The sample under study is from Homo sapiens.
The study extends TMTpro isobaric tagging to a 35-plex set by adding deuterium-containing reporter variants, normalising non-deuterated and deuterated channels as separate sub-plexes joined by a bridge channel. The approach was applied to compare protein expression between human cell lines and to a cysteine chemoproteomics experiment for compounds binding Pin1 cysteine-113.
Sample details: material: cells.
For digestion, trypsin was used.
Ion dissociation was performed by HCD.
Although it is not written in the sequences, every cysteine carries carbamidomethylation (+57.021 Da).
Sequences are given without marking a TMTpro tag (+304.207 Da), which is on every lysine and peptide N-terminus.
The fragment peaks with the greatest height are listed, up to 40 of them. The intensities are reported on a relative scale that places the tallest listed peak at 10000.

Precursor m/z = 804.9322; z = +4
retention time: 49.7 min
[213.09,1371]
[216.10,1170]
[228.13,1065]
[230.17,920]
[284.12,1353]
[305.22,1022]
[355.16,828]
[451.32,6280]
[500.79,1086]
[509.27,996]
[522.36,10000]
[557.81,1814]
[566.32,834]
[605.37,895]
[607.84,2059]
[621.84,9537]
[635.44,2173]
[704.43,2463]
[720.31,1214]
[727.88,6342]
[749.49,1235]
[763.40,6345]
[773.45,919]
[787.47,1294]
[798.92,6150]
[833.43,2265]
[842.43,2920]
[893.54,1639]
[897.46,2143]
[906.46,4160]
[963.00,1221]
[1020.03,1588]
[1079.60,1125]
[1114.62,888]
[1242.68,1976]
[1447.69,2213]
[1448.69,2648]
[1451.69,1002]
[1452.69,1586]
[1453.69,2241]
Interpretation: RPDVVENQPDAASQLNVDASGNLAK (prob. 0.99)
Mods: only the fixed ones
Elemental formula: C124[13C]14H228N36[15N]4O47
Calculated mass: 3215.7032 Da
Precursor error: -1.1 ppm
Intensity explained: 78%
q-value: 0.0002
Protein's organism: Homo sapiens
Annotation:
y2	522.36
b8 2+	621.84
b11 2+	763.40
b10 2+	727.88
y1	451.32
b12 2+	798.92
b14 2+	906.46
b13 2+	842.43
b13-H2O 2+	833.43
y3	635.44
b14-H2O 2+	897.46
b8	1242.68
b7 2+	557.81
y6	893.54
b16 2+	1020.03
int(PD)	213.09
int(PDA)	284.12
y4	749.49
b15 2+	963.00
int(SQ)	216.10
y8	1079.60
b6 2+	500.79
int(LN)	228.13
whole tag	305.22
b7	1114.62
int(PDAA)	355.16